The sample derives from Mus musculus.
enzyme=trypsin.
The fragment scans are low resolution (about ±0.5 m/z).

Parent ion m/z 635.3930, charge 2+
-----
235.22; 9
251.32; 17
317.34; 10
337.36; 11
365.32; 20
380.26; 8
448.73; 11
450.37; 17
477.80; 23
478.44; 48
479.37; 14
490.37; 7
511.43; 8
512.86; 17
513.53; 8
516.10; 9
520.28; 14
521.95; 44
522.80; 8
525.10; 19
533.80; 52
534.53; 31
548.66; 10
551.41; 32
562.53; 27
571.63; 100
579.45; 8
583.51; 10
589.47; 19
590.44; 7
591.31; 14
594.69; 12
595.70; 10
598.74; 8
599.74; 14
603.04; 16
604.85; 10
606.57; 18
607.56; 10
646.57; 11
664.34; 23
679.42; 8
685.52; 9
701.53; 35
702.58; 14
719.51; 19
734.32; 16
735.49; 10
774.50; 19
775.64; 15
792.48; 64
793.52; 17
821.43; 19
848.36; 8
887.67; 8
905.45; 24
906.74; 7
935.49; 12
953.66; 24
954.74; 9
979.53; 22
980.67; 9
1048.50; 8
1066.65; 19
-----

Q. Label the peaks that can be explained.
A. 317.34 y3, 551.41 y5, 664.34 y6, 792.48 y7, 905.45 y8, 521.95 y9(2+), 571.63 y10(2+), 365.32 b4, 478.44 b5, 606.57 b6, 719.51 b7, 953.66 b9, 1066.65 b10, 533.80 b10(2+), 887.67 y8-H2O, 589.47 b6-NH3, 701.53 b7-H2O, 1048.50 b10-H2O, 337.36 a4, 450.37 a5, 479.37 b5 M+1, 590.44 b6-NH3 M+1, 702.58 b7-H2O M+1, 793.52 y7 M+1, 954.74 b9 M+1

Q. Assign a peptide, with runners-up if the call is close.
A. AGVHIKLPHLGK (firm, 99%)